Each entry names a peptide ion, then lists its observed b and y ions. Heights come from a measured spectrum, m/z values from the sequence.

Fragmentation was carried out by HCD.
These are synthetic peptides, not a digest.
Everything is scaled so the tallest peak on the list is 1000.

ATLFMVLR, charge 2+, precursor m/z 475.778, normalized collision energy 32
173.092 : 152 <b2>
175.119 : 160 <y1>
286.176 : 25 <b3>
288.203 : 62 <y2>
387.271 : 154 <y3>
518.312 : 630 <y4>
665.380 : 1000 <y5>
778.464 : 464 <y6>
879.512 : 40 <y7>

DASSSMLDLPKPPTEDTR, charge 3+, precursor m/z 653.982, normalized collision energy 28
175.119 : 30 <y1>
187.071 : 380 <b2>
274.103 : 121 <b3>
276.167 : 327 <y2>
408.198 : 158 <y7++>
472.246 : 17 <y8++>
520.772 : 120 <y9++>
577.314 : 140 <y10++>
634.828 : 230 <y11++>
691.370 : 296 <y12++>
718.337 : 71 <y6>
756.890 : 232 <y13++>
800.406 : 395 <y14++>
815.389 : 390 <y7>
843.922 : 542 <y15++>
887.438 : 1000 <y16++>
943.484 : 25 <y8>
1040.537 : 237 <y9>
1153.621 : 16 <y10>
1268.648 : 14 <y11>

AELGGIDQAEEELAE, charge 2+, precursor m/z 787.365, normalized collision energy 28
148.060 : 655 <y1>
201.087 : 347 <b2>
219.098 : 1000 <y2>
314.171 : 169 <b3>
332.182 : 117 <y3>
371.193 : 53 <b4>
428.214 : 131 <b5>
461.224 : 42 <y4>
541.298 : 328 <b6>
590.267 : 30 <y5>
656.325 : 100 <b7>
719.309 : 28 <y6>
784.384 : 213 <b8>
855.421 : 211 <b9>
984.463 : 235 <b10>
1113.506 : 345 <b11>
1242.548 : 874 <b12>
1355.633 : 116 <b13>
1426.670 : 17 <b14>

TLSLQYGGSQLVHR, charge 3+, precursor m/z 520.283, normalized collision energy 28
175.119 : 61 <y1>
215.139 : 265 <b2>
262.669 : 14 <y4++>
302.171 : 46 <b3>
312.178 : 75 <y2>
411.246 : 72 <y3>
427.236 : 46 <y8++>
508.767 : 146 <y9++>
524.330 : 42 <y4>
572.797 : 205 <y10++>
629.339 : 122 <y11++>
672.855 : 1000 <y12++>
729.397 : 58 <y13++>
739.421 : 36 <y6>
796.442 : 44 <y7>
820.420 : 38 <b8>
853.464 : 121 <y8>
1016.527 : 106 <y9>

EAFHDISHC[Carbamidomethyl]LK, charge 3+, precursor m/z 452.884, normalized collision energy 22
147.113 : 177 <y1>
201.087 : 160 <b2>
260.197 : 53 <y2>
279.147 : 237 <y4++>
322.663 : 206 <y5++>
379.205 : 482 <y6++>
420.228 : 368 <y3>
436.718 : 442 <y7++>
505.248 : 1000 <y8++>
549.227 : 82 <b9++>
557.286 : 398 <y4>
578.782 : 964 <y9++>
600.241 : 128 <b5>
605.769 : 302 <b10++>
614.301 : 333 <y10++>
644.318 : 378 <y5>
757.403 : 74 <y6>
800.357 : 45 <b7>
872.429 : 147 <y7>

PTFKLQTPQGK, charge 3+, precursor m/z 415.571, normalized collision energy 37
147.113 : 374 <y1>
199.108 : 242 <b2>
204.134 : 383 <y2>
294.181 : 46 <b5++>
332.193 : 184 <y3>
346.176 : 53 <b3>
429.246 : 1000 <y4>
450.269 : 107 <y8++>
474.271 : 43 <b4>
523.803 : 36 <y9++>
530.293 : 320 <y5>
658.352 : 114 <y6>
771.436 : 254 <y7>
899.531 : 129 <y8>